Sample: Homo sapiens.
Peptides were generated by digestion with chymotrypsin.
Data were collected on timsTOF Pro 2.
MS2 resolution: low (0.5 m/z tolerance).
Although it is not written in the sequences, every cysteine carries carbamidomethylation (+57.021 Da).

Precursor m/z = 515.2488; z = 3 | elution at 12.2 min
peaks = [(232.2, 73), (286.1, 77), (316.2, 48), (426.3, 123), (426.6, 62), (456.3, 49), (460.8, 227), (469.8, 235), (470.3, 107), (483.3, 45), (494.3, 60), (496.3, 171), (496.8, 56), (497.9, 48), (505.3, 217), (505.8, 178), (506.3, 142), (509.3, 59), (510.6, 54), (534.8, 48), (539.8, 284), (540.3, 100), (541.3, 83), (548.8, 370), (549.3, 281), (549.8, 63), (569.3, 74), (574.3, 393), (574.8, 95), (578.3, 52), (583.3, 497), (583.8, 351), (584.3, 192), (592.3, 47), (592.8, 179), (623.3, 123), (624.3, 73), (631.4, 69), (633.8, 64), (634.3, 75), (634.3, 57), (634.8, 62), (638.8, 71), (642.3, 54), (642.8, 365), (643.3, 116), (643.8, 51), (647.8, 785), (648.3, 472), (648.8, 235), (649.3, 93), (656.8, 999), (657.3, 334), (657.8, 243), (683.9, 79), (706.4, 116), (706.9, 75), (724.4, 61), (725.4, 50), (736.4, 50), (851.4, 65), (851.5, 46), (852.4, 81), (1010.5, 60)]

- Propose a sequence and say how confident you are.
  1) RISHELDSASSEVN, high

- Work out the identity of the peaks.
  656.8 is b12++ | 647.8 is b12-H2O++ | 583.3 is b11-H2O++ | 548.8 is b10++ | 539.8 is b10-H2O++ | 469.8 is b8++ | 460.8 is b8-H2O++ | 505.3 is b9++ | 496.3 is b9-H2O++ | 426.3 is b7++ | 623.3 is b5 | 706.4 is b13++ | 232.2 is y2 | 851.4 is b7 | 494.3 is b4 | 736.4 is b6 | 592.3 is b11++

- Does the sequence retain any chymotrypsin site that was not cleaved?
  1, after L6.